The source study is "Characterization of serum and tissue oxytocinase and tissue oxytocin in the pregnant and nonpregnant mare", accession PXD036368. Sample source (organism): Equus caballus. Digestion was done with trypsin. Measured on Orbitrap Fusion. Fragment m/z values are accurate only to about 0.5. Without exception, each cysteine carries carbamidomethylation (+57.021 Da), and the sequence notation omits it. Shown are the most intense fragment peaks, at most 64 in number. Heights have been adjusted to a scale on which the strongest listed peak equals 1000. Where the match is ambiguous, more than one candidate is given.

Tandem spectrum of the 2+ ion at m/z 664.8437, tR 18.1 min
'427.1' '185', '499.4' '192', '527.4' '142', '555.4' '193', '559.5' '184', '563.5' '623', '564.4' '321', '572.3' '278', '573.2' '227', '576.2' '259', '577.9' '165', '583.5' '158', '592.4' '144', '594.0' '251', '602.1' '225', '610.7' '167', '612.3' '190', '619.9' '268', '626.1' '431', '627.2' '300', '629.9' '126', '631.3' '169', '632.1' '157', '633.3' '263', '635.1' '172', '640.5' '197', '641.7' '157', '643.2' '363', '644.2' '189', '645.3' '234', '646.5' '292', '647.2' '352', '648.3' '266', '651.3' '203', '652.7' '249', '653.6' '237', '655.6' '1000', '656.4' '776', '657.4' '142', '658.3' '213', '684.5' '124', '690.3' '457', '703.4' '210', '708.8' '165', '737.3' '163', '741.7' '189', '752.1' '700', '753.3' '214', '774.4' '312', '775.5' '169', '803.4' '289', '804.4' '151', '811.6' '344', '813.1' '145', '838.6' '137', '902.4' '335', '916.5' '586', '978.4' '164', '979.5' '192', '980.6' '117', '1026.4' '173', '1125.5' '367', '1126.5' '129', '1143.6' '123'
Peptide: GQQLQAAEEAVGK
Reliability: 99%
Mods: none
Formula: C55H93N17O21
Mass error: -0.3 ppm
Protein: FYVE and coiled-coil domain autophagy adaptor 1 (FYCO1, A0A5K1UYJ8)
Order taken from the database: G1-Q2, Q3-L4, A7-A10, G12-K13
Assigned peaks:
'427.1' '185' [b4], '499.4' '192' [?], '527.4' '142' [?], '555.4' '193' [b5], '559.5' '184' [?], '563.5' '623' [?], '564.4' '321' [?], '572.3' '278' [y11^2], '573.2' '227' [?], '576.2' '259' [?], '577.9' '165' [?], '583.5' '158' [?], '592.4' '144' [?], '594.0' '251' [?], '602.1' '225' [?], '610.7' '167' [?], '612.3' '190' [?], '619.9' '268' [?], '626.1' '431' [b6], '627.2' '300' [?], '629.9' '126' [?], '631.3' '169' [?], '632.1' '157' [?], '633.3' '263' [?], '635.1' '172' [?], '640.5' '197' [?], '641.7' '157' [?], '643.2' '363' [?], '644.2' '189' [?], '645.3' '234' [?], '646.5' '292' [?], '647.2' '352' [?], '648.3' '266' [?], '651.3' '203' [?], '652.7' '249' [?], '653.6' '237' [?], '655.6' '1000' [precursor-H2O^2], '656.4' '776' [?], '657.4' '142' [?], '658.3' '213' [?], '684.5' '124' [?], '690.3' '457' [?], '703.4' '210' [y7], '708.8' '165' [?], '737.3' '163' [?], '741.7' '189' [?], '752.1' '700' [?], '753.3' '214' [?], '774.4' '312' [y8], '775.5' '169' [y8+i], '803.4' '289' [?], '804.4' '151' [?], '811.6' '344' [?], '813.1' '145' [?], '838.6' '137' [?], '902.4' '335' [y9], '916.5' '586' [?], '978.4' '164' [?], '979.5' '192' [?], '980.6' '117' [?], '1026.4' '173' [b10], '1125.5' '367' [b11], '1126.5' '129' [b11+i], '1143.6' '123' [y11]